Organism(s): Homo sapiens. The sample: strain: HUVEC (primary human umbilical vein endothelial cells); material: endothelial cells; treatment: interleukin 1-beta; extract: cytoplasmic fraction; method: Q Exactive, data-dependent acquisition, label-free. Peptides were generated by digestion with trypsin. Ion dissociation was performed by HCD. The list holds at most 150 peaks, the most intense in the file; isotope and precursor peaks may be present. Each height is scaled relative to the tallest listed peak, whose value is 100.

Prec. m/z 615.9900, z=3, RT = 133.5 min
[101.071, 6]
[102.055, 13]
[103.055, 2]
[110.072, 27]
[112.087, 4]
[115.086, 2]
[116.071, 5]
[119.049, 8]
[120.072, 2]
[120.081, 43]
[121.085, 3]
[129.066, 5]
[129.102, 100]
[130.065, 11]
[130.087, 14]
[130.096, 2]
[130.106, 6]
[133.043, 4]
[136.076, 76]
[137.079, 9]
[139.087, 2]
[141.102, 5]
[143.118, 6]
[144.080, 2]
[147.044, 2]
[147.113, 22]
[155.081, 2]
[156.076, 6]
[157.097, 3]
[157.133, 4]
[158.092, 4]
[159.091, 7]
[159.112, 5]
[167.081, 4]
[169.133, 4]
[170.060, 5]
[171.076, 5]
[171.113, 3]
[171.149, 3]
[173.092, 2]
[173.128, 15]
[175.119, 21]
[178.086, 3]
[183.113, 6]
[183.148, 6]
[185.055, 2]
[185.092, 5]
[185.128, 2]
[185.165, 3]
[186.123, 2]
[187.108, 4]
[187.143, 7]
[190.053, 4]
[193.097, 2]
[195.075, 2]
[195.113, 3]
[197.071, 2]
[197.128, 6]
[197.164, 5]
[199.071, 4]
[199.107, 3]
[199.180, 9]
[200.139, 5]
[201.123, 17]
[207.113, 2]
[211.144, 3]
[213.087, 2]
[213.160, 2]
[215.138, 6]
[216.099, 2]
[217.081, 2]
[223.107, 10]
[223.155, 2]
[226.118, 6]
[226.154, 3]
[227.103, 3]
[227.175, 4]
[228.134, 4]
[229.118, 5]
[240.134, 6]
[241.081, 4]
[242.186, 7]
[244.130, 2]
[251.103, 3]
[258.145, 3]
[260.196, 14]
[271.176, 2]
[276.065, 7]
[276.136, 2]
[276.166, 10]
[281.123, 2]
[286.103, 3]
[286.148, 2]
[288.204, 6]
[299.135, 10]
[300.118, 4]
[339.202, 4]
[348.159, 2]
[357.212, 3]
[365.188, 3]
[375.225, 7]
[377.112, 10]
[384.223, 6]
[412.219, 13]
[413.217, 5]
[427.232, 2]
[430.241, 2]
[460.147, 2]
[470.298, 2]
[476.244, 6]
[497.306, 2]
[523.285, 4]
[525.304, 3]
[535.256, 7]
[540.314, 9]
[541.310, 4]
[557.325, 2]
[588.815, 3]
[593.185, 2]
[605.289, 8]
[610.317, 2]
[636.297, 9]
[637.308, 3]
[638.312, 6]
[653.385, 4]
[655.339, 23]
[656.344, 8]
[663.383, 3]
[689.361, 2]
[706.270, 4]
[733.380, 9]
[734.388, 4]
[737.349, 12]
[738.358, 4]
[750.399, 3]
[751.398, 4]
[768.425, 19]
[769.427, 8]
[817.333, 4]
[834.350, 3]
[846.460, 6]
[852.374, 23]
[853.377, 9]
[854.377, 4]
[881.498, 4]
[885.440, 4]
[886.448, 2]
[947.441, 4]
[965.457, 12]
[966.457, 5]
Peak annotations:
147.113 y1
260.196 y2
375.225 y3
535.256 y4
636.297 y5
737.349 y6
852.374 y7
965.457 y8
229.118 b2
357.212 b3
655.339 b6
768.425 b7
881.498 b8
129.102 y1-H2O
130.087 y1-NH3
242.186 y2-H2O
947.441 y8-H2O
339.202 b3-H2O
523.285 b5-H2O
638.312 b6-NH3
751.398 b7-NH3
201.123 a2
610.317 p-NH3^3
281.123 internal PSN-H2O
299.135 internal PSN
377.112 internal TC(cam)D
412.219 internal PSNL
427.232 internal KPSN
525.304 internal PSNLL
133.043 imm. C(cam)
656.344 b6+i
738.358 y6+i
769.427 b7+i
853.377 y7+i
854.377 y7+2i
966.457 y8+i
Putative IDs:
#1 DLKPSNLLIN(deam)TTC(cam)DLK, probability 50%
#2 DLKPSNLLLN(deam)TTC(cam)DLK, probability 50%
The sequence fits with Ile and with Leu.
Precursor neutral mass: 1844.948 Da